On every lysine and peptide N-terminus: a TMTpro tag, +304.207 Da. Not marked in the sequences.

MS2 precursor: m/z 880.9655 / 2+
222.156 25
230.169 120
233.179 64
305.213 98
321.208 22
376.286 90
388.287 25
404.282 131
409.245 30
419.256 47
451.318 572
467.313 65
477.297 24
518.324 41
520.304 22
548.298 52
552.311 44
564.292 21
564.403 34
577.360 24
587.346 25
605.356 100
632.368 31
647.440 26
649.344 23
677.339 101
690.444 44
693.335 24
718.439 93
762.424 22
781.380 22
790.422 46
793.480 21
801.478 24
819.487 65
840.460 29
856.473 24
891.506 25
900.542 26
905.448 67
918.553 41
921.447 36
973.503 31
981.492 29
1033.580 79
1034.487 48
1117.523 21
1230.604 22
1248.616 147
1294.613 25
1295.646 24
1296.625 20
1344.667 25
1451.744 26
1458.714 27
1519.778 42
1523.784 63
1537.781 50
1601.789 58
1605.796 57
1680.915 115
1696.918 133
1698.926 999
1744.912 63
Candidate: NEEIDEM(diox)IK [0.90]
Mods: dioxidation on M7
Precursor error: +0.3 ppm
Intensity explained: 25%
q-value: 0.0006
Protein: Myosin regulatory light chain 2, ventricular/cardiac muscle isoform (Myl2, P51667)
Location: 63-71
Species: Mus musculus
Explained peaks: y1 = 451.318, b3 = 677.339, tag ion = 305.213, b5 = 905.448, b2 = 548.298, b6 = 1034.487, b1 = 419.256, b4 = 790.422, y2 = 564.403, y4 = 856.473, a3 = 649.344, a2 = 520.304, a4 = 762.424

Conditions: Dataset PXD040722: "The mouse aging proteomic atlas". The material is from Mus musculus. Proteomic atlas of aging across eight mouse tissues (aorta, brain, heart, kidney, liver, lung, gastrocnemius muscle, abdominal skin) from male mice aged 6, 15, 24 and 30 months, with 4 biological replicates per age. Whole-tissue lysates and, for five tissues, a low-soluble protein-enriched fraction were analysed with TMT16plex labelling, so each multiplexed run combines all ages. The sample: strain: C57BL/6J; genotype: wild type; mixed in run: ages 6, 15, 24 and 30 months. The digestion used trypsin. Acquisition instrument: Orbitrap Fusion Lumos.